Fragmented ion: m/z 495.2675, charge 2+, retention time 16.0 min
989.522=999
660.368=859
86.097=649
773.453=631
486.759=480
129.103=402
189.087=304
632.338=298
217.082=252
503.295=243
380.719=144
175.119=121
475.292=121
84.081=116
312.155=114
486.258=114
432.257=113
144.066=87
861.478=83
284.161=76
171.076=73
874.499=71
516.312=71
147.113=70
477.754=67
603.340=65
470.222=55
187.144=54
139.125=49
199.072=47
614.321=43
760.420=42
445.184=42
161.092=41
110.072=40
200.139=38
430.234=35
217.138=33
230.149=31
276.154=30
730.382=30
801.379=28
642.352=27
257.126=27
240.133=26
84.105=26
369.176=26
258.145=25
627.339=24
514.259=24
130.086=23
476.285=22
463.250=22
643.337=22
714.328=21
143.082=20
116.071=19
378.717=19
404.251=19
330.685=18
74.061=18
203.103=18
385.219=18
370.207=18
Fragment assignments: 989.522 is p, 660.368 is y6, 86.097 is imm(L/I), 773.453 is y7, 486.759 is p-NH3++, 129.103 is y1-H2O, 189.087 is a2, 217.082 is b2, 475.292 is y4, 84.081 is imm(K-NH3), 312.155 is b3-H2O, 486.258 is p-H2O++, 874.499 is y8, 147.113 is y1, 603.340 is y5, 199.072 is b2-H2O, 200.139 is internal AK, 276.154 is y2, 642.352 is y6-H2O, 257.126 is internal GQA, 369.176 is b4-H2O, 258.145 is y2-H2O, 130.086 is y1-NH3, 643.337 is y6-NH3, 378.717 is y7-NH3++, 404.251 is y3, 330.685 is y6++, 74.061 is imm(T), 385.219 is internal GQAK, 370.207 is internal IGQA
Candidate: DTIGQAKEK, 99%
Mods: none
Molecular formula: C41H72N12O16
Monoisotopic mass: 988.5189 Da
Mass error: +1.5 ppm
Bond coverage: 8 of 8
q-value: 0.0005
Precursor neutral mass: 988.520 Da
Residues whose order the peaks leave open: none

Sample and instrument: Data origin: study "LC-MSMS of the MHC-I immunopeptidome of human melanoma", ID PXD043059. Sampled organism(s): Homo sapiens. Conditions of this sample: extract: MHC class I immunoprecipitated peptides. Was there a digestion step? No, the peptides were measured without protease treatment. These spectra were measured on orbitrap.